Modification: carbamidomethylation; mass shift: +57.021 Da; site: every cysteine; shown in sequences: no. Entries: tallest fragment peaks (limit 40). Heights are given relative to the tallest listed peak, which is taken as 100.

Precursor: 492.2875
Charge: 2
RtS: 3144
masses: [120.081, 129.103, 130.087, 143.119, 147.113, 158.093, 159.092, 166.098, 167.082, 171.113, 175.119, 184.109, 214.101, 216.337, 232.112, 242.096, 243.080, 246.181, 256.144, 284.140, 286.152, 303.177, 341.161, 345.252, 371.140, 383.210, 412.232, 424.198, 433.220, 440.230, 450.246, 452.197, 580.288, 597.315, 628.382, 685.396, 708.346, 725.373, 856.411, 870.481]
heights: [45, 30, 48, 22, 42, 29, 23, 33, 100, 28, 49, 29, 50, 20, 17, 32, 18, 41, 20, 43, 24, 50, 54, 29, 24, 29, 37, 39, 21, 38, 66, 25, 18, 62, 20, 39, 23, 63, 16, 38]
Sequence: IGQGPWVVK (almost certain, 99%)
Modifications: none
Calculated monoisotopic mass: 982.5600 Da
Mass error: +0.5 ppm
Matched intensity: 33%
Backbone bonds with an ion: 7 of 8
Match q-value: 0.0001
Protein: Succinate--CoA ligase [ADP-forming] subunit beta (sucC, B4ESR1)
Ion assignments: y_1+ (147.113); y_2+ (246.181); y_3+ (345.252); y_5+ (628.382); y_6+ (685.396); y_8+ (870.481); b_2+ (171.113); y_1-H2O+ (129.103); y_1-NH3+ (130.087); a_2+ (143.119); int GPW (341.161); int PWV (383.210); int GPWV (440.230); imm W (159.092)
Apparently also in the isolation window: QMQFFGAR, charge 2, m/z 492.74; its peaks: y_1+ (175.119); y_3+ (303.177); y_4+ (450.246); y_5+ (597.315); y_6+ (725.373); y_7+ (856.411)

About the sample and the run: The study's record names Candida albicans and Proteus mirabilis HI4320. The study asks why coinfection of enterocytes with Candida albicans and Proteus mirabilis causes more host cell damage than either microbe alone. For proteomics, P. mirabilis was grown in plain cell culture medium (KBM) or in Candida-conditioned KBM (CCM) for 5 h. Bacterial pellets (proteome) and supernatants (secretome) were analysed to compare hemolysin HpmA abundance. Sample details: strain: HI4320; medium: KBM cell culture medium; treatment: none (unconditioned medium); time: 5 h. The peptides result from digestion with trypsin. Spectra from Q Exactive HF.